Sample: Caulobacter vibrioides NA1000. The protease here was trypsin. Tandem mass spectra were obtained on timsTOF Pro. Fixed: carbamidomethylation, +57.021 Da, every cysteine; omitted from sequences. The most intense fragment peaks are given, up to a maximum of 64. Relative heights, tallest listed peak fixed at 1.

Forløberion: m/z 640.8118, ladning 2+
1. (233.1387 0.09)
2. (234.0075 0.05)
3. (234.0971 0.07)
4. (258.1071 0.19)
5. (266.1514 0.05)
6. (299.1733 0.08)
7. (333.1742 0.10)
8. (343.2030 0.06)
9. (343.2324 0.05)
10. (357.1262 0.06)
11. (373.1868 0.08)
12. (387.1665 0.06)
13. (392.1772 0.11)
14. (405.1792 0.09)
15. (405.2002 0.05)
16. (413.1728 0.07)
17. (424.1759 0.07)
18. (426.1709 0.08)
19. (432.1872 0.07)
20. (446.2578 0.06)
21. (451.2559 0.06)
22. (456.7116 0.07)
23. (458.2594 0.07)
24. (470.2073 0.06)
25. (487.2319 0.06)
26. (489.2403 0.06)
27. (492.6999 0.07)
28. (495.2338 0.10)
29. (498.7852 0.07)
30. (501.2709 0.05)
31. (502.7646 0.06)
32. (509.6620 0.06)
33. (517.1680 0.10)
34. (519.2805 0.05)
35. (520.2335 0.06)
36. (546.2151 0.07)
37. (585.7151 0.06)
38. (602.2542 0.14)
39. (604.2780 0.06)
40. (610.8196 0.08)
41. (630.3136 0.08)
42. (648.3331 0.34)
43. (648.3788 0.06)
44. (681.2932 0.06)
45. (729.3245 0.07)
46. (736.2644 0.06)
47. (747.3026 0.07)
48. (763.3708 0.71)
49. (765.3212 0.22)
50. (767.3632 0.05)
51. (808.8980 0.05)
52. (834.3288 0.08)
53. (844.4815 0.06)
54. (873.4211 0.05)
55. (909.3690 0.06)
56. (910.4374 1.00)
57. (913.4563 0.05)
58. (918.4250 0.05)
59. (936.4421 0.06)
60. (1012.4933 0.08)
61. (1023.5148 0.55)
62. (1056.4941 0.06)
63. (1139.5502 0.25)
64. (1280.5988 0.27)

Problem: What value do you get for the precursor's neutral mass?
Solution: With 1.00728 as the proton mass, (m/z − 1.00728) × 2 = 1279.609 Da.

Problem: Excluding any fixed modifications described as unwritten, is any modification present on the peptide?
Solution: Yes - deamidation on N6.

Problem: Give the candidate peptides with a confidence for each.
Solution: AADIFN[Deamidated]MALADK (very high)

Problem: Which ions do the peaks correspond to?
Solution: 333.1742 (y(3)); 446.2578 (y(4)); 648.3331 (y(6)); 763.3708 (y(7)); 910.4374 (y(8)); 1023.5148 (y(9)); 258.1071 (b(3)); 630.3136 (y(6)-H2O); 747.3026 (b(7)-NH3)

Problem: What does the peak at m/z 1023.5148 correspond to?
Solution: The signal at m/z 1023.5148 is annotated y(9): the last 9 residues (IFNMALADK), charge 1+.

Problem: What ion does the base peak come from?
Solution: The m/z 910.4374 peak is y(8), meaning the last 8 residues (FNMALADK), charge 1+.